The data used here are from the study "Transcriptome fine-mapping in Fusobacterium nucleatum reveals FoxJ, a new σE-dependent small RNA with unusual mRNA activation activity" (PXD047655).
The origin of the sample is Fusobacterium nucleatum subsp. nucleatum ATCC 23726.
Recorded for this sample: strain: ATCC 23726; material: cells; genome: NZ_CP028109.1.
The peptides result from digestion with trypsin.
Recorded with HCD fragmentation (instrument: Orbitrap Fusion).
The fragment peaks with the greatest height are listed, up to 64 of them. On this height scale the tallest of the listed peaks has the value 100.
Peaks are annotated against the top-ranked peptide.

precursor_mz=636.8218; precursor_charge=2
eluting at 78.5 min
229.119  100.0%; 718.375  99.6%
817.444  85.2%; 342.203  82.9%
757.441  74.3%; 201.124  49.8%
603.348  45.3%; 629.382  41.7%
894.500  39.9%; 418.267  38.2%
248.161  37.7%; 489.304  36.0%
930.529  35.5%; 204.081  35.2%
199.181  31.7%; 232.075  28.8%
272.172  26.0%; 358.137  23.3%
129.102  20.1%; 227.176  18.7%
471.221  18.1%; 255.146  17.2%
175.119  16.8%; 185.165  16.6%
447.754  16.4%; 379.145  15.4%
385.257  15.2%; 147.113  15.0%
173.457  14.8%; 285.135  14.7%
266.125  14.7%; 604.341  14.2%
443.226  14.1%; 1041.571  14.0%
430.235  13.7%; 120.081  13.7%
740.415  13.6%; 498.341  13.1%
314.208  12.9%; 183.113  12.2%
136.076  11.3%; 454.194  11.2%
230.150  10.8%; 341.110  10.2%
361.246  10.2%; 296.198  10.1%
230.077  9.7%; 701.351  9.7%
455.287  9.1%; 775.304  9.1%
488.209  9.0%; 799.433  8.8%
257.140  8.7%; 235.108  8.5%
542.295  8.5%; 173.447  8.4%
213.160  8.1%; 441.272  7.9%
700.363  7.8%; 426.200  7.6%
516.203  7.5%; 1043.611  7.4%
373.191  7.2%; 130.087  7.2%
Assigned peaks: y1 +R (175.119), y2 +P (272.172), y3 +L (385.257), y4 +I (498.341), y5 +M (629.382), y6 +Q (757.441), y7 +H (894.500), y7^2+ (447.754), y8 +F (1041.571), b2 +C[Carbamidomethyl]A (232.075), b3 +F (379.145), b4 +H (516.203), b6 +QM (775.304), y2-17 (255.146), y6-17 (740.415), a2 (204.081), a4 (488.209), internal-QMI (373.191), imm(F) (120.081)
Interpretation: C[Carbamidomethyl]AFHQMILPR
Match probability: 99%
Formula: C56H89N17O13S2; Precursor error: +1.8 ppm; Share of listed intensity explained: 28%; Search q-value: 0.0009; Source protein: Glutaconyl-CoA decarboxylase subunit alpha (gcdA, D5RC23); Protein positions: 564-573; Species: Fusobacterium nucleatum; Cleavage: one end was not made by the enzyme; Residues whose order the peaks leave open: C1-A2